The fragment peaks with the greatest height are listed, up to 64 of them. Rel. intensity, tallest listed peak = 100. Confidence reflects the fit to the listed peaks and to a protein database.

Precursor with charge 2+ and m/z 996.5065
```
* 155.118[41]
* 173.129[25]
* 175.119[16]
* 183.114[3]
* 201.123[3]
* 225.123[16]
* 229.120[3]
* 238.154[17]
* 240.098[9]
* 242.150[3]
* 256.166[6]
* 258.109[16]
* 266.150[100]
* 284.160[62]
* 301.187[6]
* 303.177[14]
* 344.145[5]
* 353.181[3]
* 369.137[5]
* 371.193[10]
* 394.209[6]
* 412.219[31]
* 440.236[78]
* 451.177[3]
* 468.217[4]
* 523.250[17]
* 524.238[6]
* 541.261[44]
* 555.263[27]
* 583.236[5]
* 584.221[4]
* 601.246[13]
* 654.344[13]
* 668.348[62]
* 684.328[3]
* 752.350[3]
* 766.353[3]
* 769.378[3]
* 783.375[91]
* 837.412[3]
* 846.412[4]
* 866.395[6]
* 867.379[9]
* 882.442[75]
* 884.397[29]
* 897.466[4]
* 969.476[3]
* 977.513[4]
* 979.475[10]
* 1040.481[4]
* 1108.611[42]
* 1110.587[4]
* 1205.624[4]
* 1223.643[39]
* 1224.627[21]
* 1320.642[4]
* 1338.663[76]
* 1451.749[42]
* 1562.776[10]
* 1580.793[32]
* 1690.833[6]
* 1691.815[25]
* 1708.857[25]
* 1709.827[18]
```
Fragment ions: 175.119 (y1 +R), 303.177 (y2 +Q), 440.236 (y3 +H), 555.263 (y4 +D), 668.348 (y5 +L), 783.375 (y6 +D), 882.442 (y7 +V), 1108.611 (y9 +LL), 1223.643 (y10 +D), 1338.663 (y11 +D), 1451.749 (y12 +L), 1580.793 (y13 +E), 1708.857 (y14 +Q), 284.160 (b2 +(ac)-LQ), 412.219 (b3 +Q), 541.261 (b4 +E), 654.344 (b5 +L), 769.378 (b6 +D), 884.397 (b7 +D), 766.353 (y6-NH3), 977.513 (y8-H2O), 1205.624 (y10-H2O), 1320.642 (y11-H2O), 1562.776 (y13-H2O), 1690.833 (y14-H2O), 1691.815 (y14-NH3), 846.412 (y14-NH3^2), 266.150 (b2-H2O), 394.209 (b3-H2O), 523.250 (b4-H2O), 524.238 (b4-NH3), 752.350 (b6-NH3), 866.395 (b7-H2O), 867.379 (b7-NH3), 979.475 (b8-H2O), 256.166 (a2), 201.123 (int. LD-CO), 229.120 (int. LD), 240.098 (int. QE-H2O), 258.109 (int. QE), 344.145 (int. LDD), 353.181 (int. QEL-H2O), 371.193 (int. QEL)
Sequence: (ac)-LQQELDDLLVDLDHQR
Chance of being right: 35%
Not ruled out: none close
Neutral mass: 1990.998 Da

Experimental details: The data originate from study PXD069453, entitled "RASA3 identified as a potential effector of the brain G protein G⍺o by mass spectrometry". Biological source: Mus musculus. Sample conditions: material: whole brain lysate immunoprecipitate; treatment: anti-Gαo IP, GTPγS; dose: 100 µM nucleotide; extract: gel plug in-gel tryptic digest. Protease for the digest: trypsin. The data come from Q Exactive Plus.